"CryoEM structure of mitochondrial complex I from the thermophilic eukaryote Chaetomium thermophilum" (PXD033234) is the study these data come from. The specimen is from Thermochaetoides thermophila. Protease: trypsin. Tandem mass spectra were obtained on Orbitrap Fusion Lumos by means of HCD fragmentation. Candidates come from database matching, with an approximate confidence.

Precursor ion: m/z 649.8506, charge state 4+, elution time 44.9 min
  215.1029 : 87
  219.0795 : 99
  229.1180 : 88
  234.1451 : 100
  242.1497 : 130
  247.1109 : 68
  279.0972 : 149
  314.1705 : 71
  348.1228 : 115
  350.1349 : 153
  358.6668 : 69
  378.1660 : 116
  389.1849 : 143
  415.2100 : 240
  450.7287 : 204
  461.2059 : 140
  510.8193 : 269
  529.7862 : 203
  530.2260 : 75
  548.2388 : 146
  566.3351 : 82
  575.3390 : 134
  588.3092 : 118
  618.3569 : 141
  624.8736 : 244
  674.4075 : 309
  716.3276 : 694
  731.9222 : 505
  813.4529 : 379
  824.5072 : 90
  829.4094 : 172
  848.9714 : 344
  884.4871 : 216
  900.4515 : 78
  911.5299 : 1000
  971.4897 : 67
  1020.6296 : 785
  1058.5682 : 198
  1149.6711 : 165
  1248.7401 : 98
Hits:
1. M(ox)AEISPALAAYDVVEPVALRHLSK, 0.99
PTMs: oxidation on M1
Calculated monoisotopic mass: 2595.3731 Da
Precursor mass error: +0.1 ppm
Share of listed intensity explained: 70%
Backbone bonds with an ion: 15 of 23
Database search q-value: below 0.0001
From protein: NADH-ubiquinone oxidoreductase 78 kDa subunit, mitochondrial (CTHT_0005960, G0RYA1)
Location: 656-679
Observed mass: 2595.373 Da
Order not shown by the fragments: M1-A2, P6-A7, P16-V17, A18-L22, S23-K24
Identified fragments:
| m/z | ion |
|---|---|
| 215.1029 | internal-DV |
| 219.0795 | b2 |
| 229.1180 | internal-VE |
| 234.1451 | y2 |
| 279.0972 | internal-YD |
| 314.1705 | internal-AEI |
| 348.1228 | b3 |
| 350.1349 | internal-AYD |
| 378.1660 | internal-YDV |
| 461.2059 | b4 |
| 510.8193 | y9^2 |
| 530.2260 | b5-H2O |
| 548.2388 | b5 |
| 566.3351 | y10-H2O^2 |
| 575.3390 | y10^2 |
| 624.8736 | y11^2 |
| 674.4075 | y12^2 |
| 716.3276 | b7 |
| 731.9222 | y13^2 |
| 813.4529 | y14^2 |
| 824.5072 | y7 |
| 829.4094 | b8 |
| 848.9714 | y15^2 |
| 884.4871 | y16^2 |
| 900.4515 | b9 |
| 971.4897 | b10 |
| 1020.6296 | y9 |
| 1149.6711 | y10 |
| 1248.7401 | y11 |
Probably mixed in: AAVM(ox)PLLDLGQR (2+, m/z 650.36): b3 242.1497, b4 389.1849, y5 588.3092, y8 911.5299, y9 1058.5682